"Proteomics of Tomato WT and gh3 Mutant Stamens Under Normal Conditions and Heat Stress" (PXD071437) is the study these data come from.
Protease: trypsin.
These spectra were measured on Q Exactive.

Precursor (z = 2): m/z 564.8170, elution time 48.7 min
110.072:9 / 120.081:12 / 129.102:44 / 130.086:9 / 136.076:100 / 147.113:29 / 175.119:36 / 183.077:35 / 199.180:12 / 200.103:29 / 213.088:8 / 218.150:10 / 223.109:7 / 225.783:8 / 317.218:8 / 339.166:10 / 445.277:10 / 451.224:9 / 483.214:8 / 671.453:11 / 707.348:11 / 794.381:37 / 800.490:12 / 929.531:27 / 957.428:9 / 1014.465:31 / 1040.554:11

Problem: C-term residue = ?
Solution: Residue: lysine (K).

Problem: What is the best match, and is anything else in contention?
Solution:
* AQEELIQVAK | very strong

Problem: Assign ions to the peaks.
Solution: 129.102 -> y(1)-H2O, 130.086 -> y(1)-NH3, 147.113 -> y(1), 183.077 -> b(2)-NH3, 200.103 -> b(2), 218.150 -> y(2), 317.218 -> y(3), 445.277 -> y(4), 800.490 -> y(7), 929.531 -> y(8), 1040.554 -> y(9)-NH3

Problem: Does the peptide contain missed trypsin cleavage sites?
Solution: There are none.